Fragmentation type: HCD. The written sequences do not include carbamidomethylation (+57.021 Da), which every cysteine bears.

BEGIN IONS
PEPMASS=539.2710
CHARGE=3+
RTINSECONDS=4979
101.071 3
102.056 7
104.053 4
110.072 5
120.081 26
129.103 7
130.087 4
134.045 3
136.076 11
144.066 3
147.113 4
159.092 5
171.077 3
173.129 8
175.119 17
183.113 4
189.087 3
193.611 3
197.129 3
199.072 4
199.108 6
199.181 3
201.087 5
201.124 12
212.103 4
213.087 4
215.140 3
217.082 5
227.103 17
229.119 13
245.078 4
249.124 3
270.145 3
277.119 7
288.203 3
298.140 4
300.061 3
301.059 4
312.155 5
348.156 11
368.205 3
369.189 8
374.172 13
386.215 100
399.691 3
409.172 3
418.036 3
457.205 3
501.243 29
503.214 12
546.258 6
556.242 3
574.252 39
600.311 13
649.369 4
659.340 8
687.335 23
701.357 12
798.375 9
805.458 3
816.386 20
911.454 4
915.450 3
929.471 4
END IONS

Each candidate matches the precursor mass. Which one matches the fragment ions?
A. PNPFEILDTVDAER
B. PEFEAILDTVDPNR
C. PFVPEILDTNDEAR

Selected: B, PEFEAILDTVDPNR.

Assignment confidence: confident, 99%
Peak labels: immonium E (102.06) | immonium F (120.08) | internal-TV-CO (173.13) | y1 (175.12) | internal-TV-H2O (183.11) | internal-DT-CO (189.09) | y3^2 (193.61) | internal-DT-H2O (199.07) | a2 (199.11) | internal-EA (201.09) | internal-TV (201.12) | internal-PN (212.10) | internal-DP (213.09) | internal-DT (217.08) | b2 (227.10) | internal-LD (229.12) | internal-EF-CO (249.12) | internal-EF (277.12) | internal-VDP (312.16) | internal-FEA (348.16) | y3-H2O (368.21) | y3-NH3 (369.19) | b3 (374.17) | y3 (386.22) | y7-H2O^2 (399.69) | y4 (501.24) | b4 (503.21) | a5 (546.26) | b5-H2O (556.24) | b5 (574.25) | y5 (600.31) | a6 (659.34) | b6 (687.34) | y6 (701.36) | y7-H2O (798.38) | y7 (816.39) | y8-H2O (911.45) | b8 (915.45) | y8 (929.47)